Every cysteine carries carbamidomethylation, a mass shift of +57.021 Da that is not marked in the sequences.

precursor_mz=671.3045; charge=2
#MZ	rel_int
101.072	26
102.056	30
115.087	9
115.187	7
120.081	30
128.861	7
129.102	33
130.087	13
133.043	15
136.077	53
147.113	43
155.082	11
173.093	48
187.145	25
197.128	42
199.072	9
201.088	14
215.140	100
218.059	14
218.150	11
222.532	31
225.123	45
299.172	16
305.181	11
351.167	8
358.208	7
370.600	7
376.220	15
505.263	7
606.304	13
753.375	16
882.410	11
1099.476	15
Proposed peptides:
1) ELGCEFTEASAK (99%)
Formula: C56H88N14O22S | Calculated monoisotopic mass: 1340.5918 Da | Share of listed intensity explained: 66% | Backbone bonds with an ion: 9 of 11 | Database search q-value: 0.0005 | Stretches of unproven order: E1-L2, G3-C4
Peak assignments:
mz,ion
215.140,a2
173.093,internal-EA-28
225.123,b2-18
147.113,y1
129.102,y1-18
102.056,a1
120.081,F immonium
753.375,y7
376.220,y4
1099.476,y10
133.043,C(cam) immonium
201.088,internal-EA
218.059,internal-GC
130.087,y1-17
606.304,y6
882.410,y8
218.150,y2
305.181,y3
505.263,y5
358.208,y4-18

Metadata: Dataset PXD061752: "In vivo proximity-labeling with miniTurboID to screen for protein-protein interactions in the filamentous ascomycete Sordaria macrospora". Sample origin: Sordaria macrospora. Sample details: material: mycelium, biotin affinity-enriched proteins; medium: Biomalt maize medium. Digestion protease: trypsin. Recorded on Q Exactive HF. Fragment m/z values are singly charged equivalents where a charge could be assigned, and as recorded otherwise.